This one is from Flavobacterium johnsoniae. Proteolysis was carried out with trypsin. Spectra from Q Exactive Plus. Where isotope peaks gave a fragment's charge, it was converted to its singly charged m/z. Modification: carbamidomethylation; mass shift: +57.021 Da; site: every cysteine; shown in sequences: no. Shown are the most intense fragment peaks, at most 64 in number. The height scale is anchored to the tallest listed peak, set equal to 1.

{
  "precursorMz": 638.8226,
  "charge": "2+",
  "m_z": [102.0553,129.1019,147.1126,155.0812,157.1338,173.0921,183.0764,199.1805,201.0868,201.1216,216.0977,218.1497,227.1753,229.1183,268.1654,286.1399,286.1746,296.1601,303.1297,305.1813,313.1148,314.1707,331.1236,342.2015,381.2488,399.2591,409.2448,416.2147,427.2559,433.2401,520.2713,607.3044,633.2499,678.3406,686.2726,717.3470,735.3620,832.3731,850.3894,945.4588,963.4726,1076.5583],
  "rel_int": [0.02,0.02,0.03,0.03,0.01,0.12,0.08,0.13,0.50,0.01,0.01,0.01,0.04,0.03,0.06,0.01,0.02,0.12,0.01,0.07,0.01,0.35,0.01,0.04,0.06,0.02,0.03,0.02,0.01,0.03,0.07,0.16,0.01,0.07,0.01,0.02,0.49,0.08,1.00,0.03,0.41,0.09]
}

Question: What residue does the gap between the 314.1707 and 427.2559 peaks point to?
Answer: That is a gap of 113.0852, so it matches leucine or isoleucine (L/I) (residue mass 113.0841).

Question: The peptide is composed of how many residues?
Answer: 13 amino acid residues.

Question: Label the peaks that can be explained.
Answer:
  147.1126 y1
  218.1497 y2
  305.1813 y3
  433.2401 y4
  520.2713 y5
  607.3044 y6
  678.3406 y7
  735.3620 y8
  850.3894 y9
  963.4726 y10
  1076.5583 y11
  201.0868 b2
  314.1707 b3
  427.2559 b4
  129.1019 y1-H2O
  201.1216 y2-NH3
  416.2147 y4-NH3
  717.3470 y8-H2O
  832.3731 y9-H2O
  945.4588 y10-H2O
  183.0764 b2-H2O
  296.1601 b3-H2O
  409.2448 b4-H2O
  102.0553 a1
  173.0921 a2
  286.1746 a3
  399.2591 a4
  199.1805 internal LI-CO
  216.0977 internal SQ
  227.1753 internal LI
  229.1183 internal ID
  286.1399 internal IDG
  303.1297 internal SSQ
  331.1236 internal DGAS
  342.2015 internal LID

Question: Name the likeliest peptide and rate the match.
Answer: EALIDGASSQSAK, 99%

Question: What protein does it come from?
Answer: Putative metalloprotease (SAMN05444388_103210, A0A1M5KTU8), residues 153 to 165.

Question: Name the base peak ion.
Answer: The signal at m/z 850.3894 corresponds to y9, namely the last 9 residues (DGASSQSAK), charge 1+.